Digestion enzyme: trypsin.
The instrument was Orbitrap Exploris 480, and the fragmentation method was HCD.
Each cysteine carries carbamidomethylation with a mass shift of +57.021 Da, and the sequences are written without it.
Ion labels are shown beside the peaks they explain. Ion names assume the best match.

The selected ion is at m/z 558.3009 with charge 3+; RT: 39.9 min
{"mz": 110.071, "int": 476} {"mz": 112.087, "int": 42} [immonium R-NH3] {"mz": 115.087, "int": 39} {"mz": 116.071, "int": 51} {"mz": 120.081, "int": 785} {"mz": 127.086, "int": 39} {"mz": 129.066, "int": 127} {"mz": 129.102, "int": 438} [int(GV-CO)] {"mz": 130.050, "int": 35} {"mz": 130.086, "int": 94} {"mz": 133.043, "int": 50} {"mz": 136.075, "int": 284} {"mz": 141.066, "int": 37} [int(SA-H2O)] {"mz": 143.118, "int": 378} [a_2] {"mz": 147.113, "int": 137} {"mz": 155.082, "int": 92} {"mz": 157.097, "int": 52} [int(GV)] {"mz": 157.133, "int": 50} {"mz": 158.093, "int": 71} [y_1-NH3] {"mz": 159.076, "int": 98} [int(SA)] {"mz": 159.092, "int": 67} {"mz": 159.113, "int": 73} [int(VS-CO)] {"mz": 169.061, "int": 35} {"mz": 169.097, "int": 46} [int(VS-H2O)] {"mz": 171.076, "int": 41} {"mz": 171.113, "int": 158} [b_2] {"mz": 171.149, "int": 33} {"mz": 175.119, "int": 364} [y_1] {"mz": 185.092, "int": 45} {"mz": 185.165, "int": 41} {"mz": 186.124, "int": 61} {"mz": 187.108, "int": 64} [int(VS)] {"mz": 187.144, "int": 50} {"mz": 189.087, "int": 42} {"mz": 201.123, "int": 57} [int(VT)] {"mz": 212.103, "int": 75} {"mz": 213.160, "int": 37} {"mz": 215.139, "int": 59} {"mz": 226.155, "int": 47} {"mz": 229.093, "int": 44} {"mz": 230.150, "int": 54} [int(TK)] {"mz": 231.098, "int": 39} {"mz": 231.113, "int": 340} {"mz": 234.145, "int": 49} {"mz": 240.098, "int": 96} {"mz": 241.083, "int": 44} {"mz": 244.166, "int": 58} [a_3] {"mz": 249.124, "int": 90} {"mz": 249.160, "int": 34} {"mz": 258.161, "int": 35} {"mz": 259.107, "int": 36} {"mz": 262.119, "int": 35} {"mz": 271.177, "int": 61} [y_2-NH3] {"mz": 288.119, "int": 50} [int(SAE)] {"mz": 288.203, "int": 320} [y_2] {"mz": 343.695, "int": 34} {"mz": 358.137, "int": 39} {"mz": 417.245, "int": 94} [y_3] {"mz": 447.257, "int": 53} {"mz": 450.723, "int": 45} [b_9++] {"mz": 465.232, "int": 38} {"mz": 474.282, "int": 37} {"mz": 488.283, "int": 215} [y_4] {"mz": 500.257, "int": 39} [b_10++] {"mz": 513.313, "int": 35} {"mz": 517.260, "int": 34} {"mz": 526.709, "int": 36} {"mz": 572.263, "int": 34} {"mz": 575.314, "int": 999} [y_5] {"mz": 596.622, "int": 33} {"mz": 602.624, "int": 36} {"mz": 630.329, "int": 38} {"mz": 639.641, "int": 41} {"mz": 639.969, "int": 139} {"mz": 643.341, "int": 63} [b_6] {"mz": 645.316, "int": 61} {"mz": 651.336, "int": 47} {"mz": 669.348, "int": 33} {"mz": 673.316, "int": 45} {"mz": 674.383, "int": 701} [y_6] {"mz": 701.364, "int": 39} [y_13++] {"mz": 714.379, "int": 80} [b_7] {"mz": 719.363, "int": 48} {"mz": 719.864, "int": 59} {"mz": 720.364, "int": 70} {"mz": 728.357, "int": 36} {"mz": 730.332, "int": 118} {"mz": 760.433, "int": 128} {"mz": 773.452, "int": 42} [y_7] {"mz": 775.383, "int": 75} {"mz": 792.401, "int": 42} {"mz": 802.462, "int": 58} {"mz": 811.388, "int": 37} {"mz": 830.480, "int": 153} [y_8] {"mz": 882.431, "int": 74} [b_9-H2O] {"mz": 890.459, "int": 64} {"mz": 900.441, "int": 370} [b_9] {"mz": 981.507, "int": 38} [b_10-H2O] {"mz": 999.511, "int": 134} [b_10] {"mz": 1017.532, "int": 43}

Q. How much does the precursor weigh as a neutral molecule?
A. Take the m/z, subtract 1.00728, multiply what remains by 3, and you get 1671.881 Da.

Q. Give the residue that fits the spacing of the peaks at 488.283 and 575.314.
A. That is a gap of 87.031, so it matches serine (S) (residue mass 87.032).

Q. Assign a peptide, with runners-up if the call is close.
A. AVTKQDAEGVVSAELR (prob. 0.99)